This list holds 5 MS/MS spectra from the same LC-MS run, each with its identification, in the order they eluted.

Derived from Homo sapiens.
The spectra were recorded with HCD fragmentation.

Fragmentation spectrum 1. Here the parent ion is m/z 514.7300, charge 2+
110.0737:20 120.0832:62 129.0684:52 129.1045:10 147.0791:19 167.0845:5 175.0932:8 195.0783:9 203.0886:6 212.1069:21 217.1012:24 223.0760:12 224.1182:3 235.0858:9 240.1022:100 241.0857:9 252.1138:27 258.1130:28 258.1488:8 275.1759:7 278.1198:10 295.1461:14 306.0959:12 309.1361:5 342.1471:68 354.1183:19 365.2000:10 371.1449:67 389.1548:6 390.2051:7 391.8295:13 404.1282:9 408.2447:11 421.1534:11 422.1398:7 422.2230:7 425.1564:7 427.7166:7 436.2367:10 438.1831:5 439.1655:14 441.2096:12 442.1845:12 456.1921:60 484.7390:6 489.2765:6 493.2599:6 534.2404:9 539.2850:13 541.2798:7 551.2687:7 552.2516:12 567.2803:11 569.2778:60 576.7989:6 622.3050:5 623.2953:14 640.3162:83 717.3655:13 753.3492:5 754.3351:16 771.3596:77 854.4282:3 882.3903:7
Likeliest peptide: EQMALNHGE
Match probability: 99%
Calculated monoisotopic mass: 1027.4393 Da
Fragment ions: 342.1471: y(3)+, 456.1921: y(4)+, 569.2778: y(5)+, 640.3162: y(6)+, 771.3596: y(7)+, 258.1130: b(2)+, 389.1548: b(3)+, 441.2096: b(8)++, 438.1831: y(4)-H2O+, 439.1655: y(4)-NH3+, 551.2687: y(5)-H2O+, 552.2516: y(5)-NH3+, 622.3050: y(6)-H2O+, 623.2953: y(6)-NH3+, 753.3492: y(7)-H2O+, 754.3351: y(7)-NH3+, 882.3903: y(8)-NH3+, 240.1022: b(2)-H2O+, 241.0857: b(2)-NH3+, 371.1449: b(3)-H2O+, 442.1845: b(4)-H2O+, 175.0932: internal MA-CO, 203.0886: internal MA, 224.1182: internal NH-CO, 252.1138: internal NH, 309.1361: internal NHG, 365.2000: internal LNH, 422.2230: internal LNHG, 436.2367: internal ALNH, 110.0737: imm(H)

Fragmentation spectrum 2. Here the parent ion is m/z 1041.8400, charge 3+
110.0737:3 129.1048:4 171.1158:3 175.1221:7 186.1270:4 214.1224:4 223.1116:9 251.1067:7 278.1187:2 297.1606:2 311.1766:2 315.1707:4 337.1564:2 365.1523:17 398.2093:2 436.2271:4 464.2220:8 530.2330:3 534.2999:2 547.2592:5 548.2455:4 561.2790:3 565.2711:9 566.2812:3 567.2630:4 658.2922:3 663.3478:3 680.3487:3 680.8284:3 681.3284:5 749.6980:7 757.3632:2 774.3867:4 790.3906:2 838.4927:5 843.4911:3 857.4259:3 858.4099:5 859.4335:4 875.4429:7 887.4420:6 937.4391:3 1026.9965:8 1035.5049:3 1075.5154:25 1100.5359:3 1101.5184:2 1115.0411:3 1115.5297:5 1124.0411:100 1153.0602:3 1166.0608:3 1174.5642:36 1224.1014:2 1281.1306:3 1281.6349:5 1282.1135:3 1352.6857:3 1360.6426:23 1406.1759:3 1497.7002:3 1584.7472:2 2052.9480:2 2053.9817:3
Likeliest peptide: RRSYNVTPPPIEESHPYYQEIYNDR
Match probability: 99%
Calculated monoisotopic mass: 3122.4846 Da
Fragment ions: 175.1221: y(1)+, 567.2630: y(4)+, 680.3487: y(5)+, 1360.6426: y(10)+, 680.8284: y(10)++, 1497.7002: y(11)+, 1584.7472: y(12)+, 1026.9965: y(16)++, 1075.5154: y(17)++, 1124.0411: y(18)++, 1174.5642: y(19)++, 1224.1014: y(20)++, 1281.1306: y(21)++, 1406.1759: y(23)++, 1115.0411: y(18)-H2O++, 1115.5297: y(18)-NH3++, 1166.0608: y(19)-NH3++, 186.1270: internal NV-CO, 214.1224: internal NV, 223.1116: internal SY-CO, 251.1067: internal SY, 278.1187: internal YN, 297.1606: internal NVT-H2O, 315.1707: internal NVT, 365.1523: internal SYN, 464.2220: internal SYNV, 534.2999: internal PPPIE, 663.3478: internal PPPIEE, 110.0737: imm(H), 681.3284: y(10)++ isotope, 1281.6349: y(21)++ isotope

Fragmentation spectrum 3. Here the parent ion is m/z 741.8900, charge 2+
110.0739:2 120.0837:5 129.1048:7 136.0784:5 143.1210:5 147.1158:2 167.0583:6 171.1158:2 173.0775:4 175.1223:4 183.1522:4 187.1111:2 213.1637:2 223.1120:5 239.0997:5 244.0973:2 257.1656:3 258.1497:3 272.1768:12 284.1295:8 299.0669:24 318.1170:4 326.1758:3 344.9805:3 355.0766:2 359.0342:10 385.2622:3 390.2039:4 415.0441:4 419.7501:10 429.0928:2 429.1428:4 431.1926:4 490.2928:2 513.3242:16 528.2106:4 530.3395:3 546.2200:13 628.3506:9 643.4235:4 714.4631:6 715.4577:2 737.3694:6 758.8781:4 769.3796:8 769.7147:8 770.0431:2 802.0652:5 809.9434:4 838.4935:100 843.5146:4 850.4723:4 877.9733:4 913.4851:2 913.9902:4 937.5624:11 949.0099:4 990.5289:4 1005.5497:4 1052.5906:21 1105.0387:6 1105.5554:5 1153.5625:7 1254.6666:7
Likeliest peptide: [+43.0058]-KVC[+57.0215]DVPLDQLPR
Match probability: 90%
Other possibilities: K[+43.0058]VC[+57.0215]DVPLDQLPR (10%)
Calculated monoisotopic mass: 1481.7660 Da
Fragment ions, assuming the first: 175.1223: y(1)+, 272.1768: y(2)+, 385.2622: y(3)+, 513.3242: y(4)+, 628.3506: y(5)+, 838.4935: y(7)+, 419.7501: y(7)++, 937.5624: y(8)+, 1052.5906: y(9)+, 244.0973: internal DQ, 326.1758: internal PLD

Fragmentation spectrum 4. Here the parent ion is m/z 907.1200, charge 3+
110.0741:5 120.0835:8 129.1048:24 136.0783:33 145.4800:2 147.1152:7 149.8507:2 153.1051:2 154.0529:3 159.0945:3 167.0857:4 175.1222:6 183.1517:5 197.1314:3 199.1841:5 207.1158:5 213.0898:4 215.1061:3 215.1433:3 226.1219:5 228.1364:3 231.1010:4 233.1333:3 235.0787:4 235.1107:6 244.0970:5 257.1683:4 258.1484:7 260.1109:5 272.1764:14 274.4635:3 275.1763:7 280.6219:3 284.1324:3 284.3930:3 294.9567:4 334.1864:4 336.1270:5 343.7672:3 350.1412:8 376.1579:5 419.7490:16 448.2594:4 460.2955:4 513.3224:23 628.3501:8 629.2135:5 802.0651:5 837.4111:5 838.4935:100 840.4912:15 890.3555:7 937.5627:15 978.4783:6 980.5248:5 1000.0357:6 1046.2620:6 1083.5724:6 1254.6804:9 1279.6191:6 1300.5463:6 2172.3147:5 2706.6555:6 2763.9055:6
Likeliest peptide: [+42.0106]-QEIYNDRRYKVC[+57.0215]DVPLDQLPR
Match probability: 90%
Calculated monoisotopic mass: 2718.3548 Da
Fragment ions: 175.1222: y(1)+, 272.1764: y(2)+, 513.3224: y(4)+, 257.1683: y(4)++, 628.3501: y(5)+, 838.4935: y(7)+, 419.7490: y(7)++, 937.5627: y(8)+, 197.1314: internal VP, 215.1061: internal DV, 244.0970: internal DQ, 260.1109: internal VC[+57.0215], 136.0783: imm(Y)

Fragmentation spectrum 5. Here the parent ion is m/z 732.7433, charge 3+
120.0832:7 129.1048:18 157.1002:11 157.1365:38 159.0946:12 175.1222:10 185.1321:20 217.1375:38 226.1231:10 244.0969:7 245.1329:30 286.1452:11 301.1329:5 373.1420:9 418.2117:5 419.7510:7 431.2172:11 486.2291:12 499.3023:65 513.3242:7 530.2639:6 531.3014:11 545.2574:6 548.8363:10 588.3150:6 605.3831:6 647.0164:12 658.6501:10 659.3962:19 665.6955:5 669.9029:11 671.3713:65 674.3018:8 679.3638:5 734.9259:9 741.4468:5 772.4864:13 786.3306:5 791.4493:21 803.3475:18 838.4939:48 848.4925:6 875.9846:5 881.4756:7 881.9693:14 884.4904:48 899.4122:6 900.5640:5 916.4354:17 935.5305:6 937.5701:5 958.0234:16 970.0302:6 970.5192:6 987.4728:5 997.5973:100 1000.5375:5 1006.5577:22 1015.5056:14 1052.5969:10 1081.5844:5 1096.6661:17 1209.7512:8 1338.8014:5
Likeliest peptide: ALPFWNEEIVPQ[+0.9840]IKAGKRV
Match probability: 99%
Calculated monoisotopic mass: 2195.2103 Da
Fragment ions: 900.5640: y(8)+, 997.5973: y(9)+, 499.3023: y(9)++, 1096.6661: y(10)+, 548.8363: y(10)++, 1209.7512: y(11)+, 605.3831: y(11)++, 1338.8014: y(12)+, 669.9029: y(12)++, 791.4493: y(14)++, 884.4904: y(15)++, 958.0234: y(16)++, 1006.5577: y(17)++, 185.1321: b(2)+, 987.4728: b(8)+, 513.3242: y(5)-NH3+, 875.9846: y(15)-NH3++, 157.1365: a(2)+, 120.0832: imm(F), 159.0946: imm(W)